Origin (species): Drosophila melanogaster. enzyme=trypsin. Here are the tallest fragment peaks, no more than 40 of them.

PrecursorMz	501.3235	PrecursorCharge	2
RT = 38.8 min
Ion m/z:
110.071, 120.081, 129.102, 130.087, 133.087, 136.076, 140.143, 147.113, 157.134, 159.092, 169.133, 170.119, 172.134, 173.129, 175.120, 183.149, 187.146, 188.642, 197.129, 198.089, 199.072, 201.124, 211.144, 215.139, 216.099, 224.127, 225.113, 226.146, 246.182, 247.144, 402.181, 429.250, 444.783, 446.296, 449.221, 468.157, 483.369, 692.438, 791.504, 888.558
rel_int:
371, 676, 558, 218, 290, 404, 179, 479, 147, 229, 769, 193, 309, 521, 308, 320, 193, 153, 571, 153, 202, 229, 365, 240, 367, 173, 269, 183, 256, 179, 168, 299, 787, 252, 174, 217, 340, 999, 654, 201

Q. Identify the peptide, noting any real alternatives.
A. LPVFVSIVK, 99%

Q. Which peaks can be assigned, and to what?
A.
| m/z | ion |
|---|---|
| 120.081 | imm F |
| 129.102 | y1-H2O |
| 130.087 | y1-NH3 |
| 147.113 | y1 |
| 169.133 | internal PV-CO |
| 173.129 | internal SI-CO |
| 183.149 | a2 |
| 197.129 | internal PV |
| 201.124 | internal SI |
| 211.144 | b2 |
| 215.139 | y4-NH3++ |
| 246.182 | y2 |
| 247.144 | internal VF |
| 444.783 | y8++ |
| 446.296 | y4 |
| 692.438 | y6 |
| 791.504 | y7 |
| 888.558 | y8 |

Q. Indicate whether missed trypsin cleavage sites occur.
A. Zero.

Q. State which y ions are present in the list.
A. y1, y2, y4, y6, y7 and y8.

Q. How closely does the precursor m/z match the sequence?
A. Calc. m/z 501.3233, error +0.3 ppm.